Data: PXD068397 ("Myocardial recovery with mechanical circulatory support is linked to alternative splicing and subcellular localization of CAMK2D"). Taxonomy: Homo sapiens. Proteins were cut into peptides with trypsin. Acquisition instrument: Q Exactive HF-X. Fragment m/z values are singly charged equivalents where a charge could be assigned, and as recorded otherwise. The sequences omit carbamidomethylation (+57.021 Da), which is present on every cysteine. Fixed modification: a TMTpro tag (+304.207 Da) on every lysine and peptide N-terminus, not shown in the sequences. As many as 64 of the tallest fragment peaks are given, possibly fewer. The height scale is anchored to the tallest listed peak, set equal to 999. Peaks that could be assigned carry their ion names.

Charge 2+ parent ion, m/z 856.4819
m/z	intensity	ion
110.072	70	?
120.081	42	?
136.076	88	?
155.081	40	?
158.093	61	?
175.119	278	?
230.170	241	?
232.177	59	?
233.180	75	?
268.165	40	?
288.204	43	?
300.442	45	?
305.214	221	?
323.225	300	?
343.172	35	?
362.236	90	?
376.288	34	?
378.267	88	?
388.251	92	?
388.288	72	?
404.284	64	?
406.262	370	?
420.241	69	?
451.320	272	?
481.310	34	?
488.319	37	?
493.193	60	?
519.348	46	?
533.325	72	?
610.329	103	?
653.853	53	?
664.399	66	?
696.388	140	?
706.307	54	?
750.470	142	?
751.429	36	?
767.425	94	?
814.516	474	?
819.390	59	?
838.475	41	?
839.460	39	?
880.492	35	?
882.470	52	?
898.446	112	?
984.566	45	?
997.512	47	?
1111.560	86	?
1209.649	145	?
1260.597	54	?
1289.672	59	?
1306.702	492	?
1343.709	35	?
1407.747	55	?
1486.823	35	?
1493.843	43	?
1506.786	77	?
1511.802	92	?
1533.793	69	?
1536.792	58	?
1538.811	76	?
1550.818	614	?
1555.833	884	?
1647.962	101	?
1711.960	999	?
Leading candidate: none found
Observed mass: 1710.949 Da